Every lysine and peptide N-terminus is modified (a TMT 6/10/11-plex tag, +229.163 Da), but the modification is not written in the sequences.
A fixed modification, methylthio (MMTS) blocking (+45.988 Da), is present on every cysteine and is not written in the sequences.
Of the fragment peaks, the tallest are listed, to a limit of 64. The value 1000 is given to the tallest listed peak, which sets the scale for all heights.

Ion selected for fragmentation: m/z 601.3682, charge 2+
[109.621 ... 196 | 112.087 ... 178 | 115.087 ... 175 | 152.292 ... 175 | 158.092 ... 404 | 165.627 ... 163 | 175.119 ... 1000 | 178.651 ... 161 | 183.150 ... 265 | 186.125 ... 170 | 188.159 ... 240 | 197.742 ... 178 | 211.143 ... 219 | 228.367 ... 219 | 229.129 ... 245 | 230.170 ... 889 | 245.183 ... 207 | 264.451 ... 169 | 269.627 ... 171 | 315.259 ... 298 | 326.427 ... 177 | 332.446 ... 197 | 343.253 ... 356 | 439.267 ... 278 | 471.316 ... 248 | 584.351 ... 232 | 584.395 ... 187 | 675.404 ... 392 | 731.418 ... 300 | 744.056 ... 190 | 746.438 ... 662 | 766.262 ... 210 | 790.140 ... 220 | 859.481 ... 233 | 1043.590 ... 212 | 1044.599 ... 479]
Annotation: y1 175.119; y6 584.351; y7 731.418; y8 859.481; b1 343.253; b2 471.316; b4 675.404; b5 746.438; y1-NH3 158.092; y2-NH3 229.129; y4-NH3 439.267; a1 315.259; internal PL-CO 183.150; internal PL 211.143; immonium R-NH3 112.087; intact tag 230.170
Best candidate: LQFGAPLAR
Estimated probability: 99%
Calculated mass: 1200.7182 Da | Cleavages seen: 6 of 8 | Source protein: Glutaryl-CoA dehydrogenase, mitochondrial (GCDH, G1T2E6) | Precursor neutral mass: 1200.722 Da | Order taken from the database: P6-A8

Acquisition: In terms of species, the sample is from Oryctolagus cuniculus. Conditions of this sample: strain: New Zealand White; material: left ventricular myocardium; tmt channels: daunorubicin-treated and saline control, 3 animals each. Peptides were produced with trypsin as the protease. Fragmentation: HCD; instrument: Q Exactive.